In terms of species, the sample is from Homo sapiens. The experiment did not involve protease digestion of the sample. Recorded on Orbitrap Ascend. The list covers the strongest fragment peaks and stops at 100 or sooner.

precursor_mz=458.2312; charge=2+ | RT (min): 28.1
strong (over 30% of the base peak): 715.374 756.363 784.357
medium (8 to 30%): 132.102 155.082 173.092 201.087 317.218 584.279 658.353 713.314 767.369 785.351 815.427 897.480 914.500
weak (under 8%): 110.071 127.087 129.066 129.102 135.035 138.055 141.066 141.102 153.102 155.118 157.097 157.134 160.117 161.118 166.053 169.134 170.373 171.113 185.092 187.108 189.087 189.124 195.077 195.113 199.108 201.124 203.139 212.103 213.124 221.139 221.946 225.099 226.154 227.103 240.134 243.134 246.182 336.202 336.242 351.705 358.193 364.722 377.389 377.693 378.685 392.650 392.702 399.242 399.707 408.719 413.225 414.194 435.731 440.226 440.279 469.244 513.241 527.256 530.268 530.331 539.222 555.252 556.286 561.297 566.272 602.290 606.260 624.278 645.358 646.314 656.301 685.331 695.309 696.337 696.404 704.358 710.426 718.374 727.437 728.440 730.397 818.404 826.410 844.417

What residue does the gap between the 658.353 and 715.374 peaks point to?
The gap comes to 57.021. The residue that fits is glycine (G), residue mass 57.021.

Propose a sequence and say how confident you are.
AEGPRDSAL
ID confidence: 99%

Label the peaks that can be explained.
  127.087 internal-GP-CO
  132.102 y1
  155.082 internal-GP
  173.092 a2
  201.087 b2
  203.139 y2
  358.193 y7++
  440.226 internal-EGPR
  527.256 internal-PRDSA
  561.297 y5
  658.353 y6
  695.309 b7-H2O
  715.374 y7
  756.363 a8
  784.357 b8
  826.410 y8-H2O
  844.417 y8